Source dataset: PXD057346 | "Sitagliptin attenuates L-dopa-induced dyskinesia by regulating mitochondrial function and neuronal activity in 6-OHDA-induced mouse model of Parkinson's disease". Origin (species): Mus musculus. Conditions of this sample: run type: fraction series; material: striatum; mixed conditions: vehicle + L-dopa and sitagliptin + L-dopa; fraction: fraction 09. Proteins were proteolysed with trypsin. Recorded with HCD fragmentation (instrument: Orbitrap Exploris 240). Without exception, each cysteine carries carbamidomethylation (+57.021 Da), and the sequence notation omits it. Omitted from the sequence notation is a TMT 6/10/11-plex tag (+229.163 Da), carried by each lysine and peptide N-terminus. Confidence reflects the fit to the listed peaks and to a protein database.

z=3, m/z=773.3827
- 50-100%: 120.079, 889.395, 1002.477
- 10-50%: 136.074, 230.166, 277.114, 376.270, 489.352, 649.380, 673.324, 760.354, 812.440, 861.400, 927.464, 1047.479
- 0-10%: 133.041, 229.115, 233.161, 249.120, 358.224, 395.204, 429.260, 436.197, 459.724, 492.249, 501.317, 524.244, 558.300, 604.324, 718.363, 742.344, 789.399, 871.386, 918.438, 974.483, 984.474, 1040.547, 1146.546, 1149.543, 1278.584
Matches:
1) QAEDSELFELDYCLK, probability 99%
Modifications: only the fixed ones | Calculated mass: 2317.1554 Da | Precursor mass error: -12.5 ppm | Taxon: Mus musculus | Stretches of unproven order: none
Fragment matches:
* 376.270 = y1
* 489.352 = y2
* 649.380 = y3
* 812.440 = y4
* 927.464 = y5
* 1040.547 = y6
* 358.224 = b1
* 429.260 = b2
* 558.300 = b3
* 673.324 = b4
* 760.354 = b5
* 889.395 = b6
* 1002.477 = b7
* 1149.543 = b8
* 1278.584 = b9
* 742.344 = b5-18
* 871.386 = b6-18
* 984.474 = b7-18
* 861.400 = a6
* 974.483 = a7
* 229.115 = int LD
* 249.120 = int FE-28
* 277.114 = int FE
* 120.079 = F immonium
* 133.041 = C(cam) immonium
* 136.074 = Y immonium
* 230.166 = cleaved tag